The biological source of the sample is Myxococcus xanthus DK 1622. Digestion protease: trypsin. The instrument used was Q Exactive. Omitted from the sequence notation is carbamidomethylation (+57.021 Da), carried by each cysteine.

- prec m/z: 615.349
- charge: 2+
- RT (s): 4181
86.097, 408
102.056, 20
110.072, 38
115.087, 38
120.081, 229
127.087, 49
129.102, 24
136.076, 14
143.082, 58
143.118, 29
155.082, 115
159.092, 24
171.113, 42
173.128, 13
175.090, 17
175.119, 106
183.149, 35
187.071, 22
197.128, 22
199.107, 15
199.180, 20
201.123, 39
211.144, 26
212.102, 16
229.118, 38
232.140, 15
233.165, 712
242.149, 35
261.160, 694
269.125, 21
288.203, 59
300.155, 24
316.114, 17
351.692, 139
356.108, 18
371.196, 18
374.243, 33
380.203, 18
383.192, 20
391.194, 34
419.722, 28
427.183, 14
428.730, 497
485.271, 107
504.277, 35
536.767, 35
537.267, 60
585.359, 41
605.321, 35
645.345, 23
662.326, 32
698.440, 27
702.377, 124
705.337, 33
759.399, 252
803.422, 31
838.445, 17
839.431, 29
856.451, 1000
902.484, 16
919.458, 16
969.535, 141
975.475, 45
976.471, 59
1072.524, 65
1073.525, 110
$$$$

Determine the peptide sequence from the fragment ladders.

The uncharged mass of the precursor at m/z 615.349 (2+) is 1228.683 Da.

y ladder from the C-terminus, baseline water + proton = 19.018:
y1 175.119: +156.101 = R
y3 391.194: +216.075 = a gap (could be D + T, or E + S, in either order)
y4 504.277: +113.083 = L/I
y5 605.321: +101.044 = T
y6 702.377: +97.056 = P
y7 759.399: +57.022 = G
y8 856.451: +97.052 = P
y9 969.535: +113.084 = L/I
From the final y ion to the whole peptide (MH+): 260.16 = a gap (could be F + L/I, in either order)

b ions: N-terminus first, starting mass one proton (1.007):
b2 261.160: +260.153 = a gap (could be F + L/I, in either order)
b3 374.243: +113.083 = L/I

That gives <gap 260.153>LPGPTL<gap 216.075>R; these steps do not settle the rest. Read L as L or I.

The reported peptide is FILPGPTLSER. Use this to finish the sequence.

260.153: FI, 260.152 by calculation
216.075: SE, 216.075 by calculation
Calculated mass 1228.682 Da; observed 1228.683 Da.

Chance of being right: 0.99
Matched peaks: 175.12 y1 | 391.19 y3 | 504.28 y4 | 605.32 y5 | 702.38 y6 | 351.69 y6++ | 759.40 y7 | 380.20 y7++ | 856.45 y8 | 428.73 y8++ | 969.54 y9 | 485.27 y9++ | 261.16 b2 | 374.24 b3 | 371.20 y7-H2O++ | 838.45 y8-H2O | 839.43 y8-NH3 | 419.72 y8-H2O++ | 233.17 a2 | 127.09 int(PG-CO) | 155.08 int(PG) | 171.11 int(PT-CO) | 173.13 int(LS-CO) | 183.15 int(LP-CO) | 199.11 int(PT) | 201.12 int(LS) | 211.14 int(LP) | 86.10 imm. L/I | 102.06 imm. E | 120.08 imm. F